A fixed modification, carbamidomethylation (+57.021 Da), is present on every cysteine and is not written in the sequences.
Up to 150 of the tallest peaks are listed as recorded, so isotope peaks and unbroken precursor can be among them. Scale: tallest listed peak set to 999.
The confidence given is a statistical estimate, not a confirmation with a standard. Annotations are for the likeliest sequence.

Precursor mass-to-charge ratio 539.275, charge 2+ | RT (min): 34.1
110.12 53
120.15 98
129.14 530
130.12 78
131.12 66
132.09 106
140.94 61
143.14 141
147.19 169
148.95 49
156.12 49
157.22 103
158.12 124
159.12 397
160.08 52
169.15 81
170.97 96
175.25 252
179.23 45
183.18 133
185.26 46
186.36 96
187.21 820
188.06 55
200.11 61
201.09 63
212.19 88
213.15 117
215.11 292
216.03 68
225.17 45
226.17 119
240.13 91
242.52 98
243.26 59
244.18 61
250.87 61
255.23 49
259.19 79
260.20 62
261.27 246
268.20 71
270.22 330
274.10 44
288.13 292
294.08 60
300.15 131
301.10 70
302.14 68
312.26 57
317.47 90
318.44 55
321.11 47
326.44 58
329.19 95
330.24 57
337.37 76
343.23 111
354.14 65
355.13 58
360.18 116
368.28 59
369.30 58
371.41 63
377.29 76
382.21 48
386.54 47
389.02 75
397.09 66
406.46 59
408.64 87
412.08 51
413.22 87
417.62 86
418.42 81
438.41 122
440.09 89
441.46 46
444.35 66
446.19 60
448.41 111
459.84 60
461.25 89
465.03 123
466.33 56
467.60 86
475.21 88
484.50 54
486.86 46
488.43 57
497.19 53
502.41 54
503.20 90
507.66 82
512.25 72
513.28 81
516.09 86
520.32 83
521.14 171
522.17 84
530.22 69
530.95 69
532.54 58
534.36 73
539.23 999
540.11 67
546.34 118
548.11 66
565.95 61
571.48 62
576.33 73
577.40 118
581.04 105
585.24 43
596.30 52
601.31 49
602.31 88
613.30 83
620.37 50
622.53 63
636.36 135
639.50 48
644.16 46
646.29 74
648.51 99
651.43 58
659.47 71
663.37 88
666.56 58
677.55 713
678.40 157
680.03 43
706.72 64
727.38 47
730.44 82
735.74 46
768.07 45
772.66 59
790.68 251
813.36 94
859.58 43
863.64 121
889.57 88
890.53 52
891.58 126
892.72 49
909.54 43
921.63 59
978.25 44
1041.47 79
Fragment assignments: 147.19 [y1 +K], 261.27 [y2 +N], 360.18 [y3 +V], 461.25 [y4 +T], 576.33 [y5 +D], 677.55 [y6 +T], 790.68 [y7 +L], 891.58 [y8 +T], 187.21 [b2 +DA], 288.13 [b3 +T], 502.41 [b5 +LT], 129.14 [y1-18], 243.26 [y2-18], 244.18 [y2-17], 444.35 [y4-17], 659.47 [y6-18], 169.15 [b2-18], 270.22 [b3-18], 159.12 [a2], 678.40 [y6 13C], 892.72 [y8 13C]
Candidate peptides:
1) DATLTDTVNK [0.99]
Chemical formula: C44H76N12O19; Bonds covered: 8 of 9; From protein: Cationic outer membrane protein OmpH, putative (DR_0989, Q9RVN8); Position in protein: 77-86; Species: Deinococcus radiodurans; Order not shown by the fragments: D1-A2

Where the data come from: The proteins underwent trypsin digestion. Peptide fragmentation: HCD. MS2 resolution: low (0.5 m/z tolerance).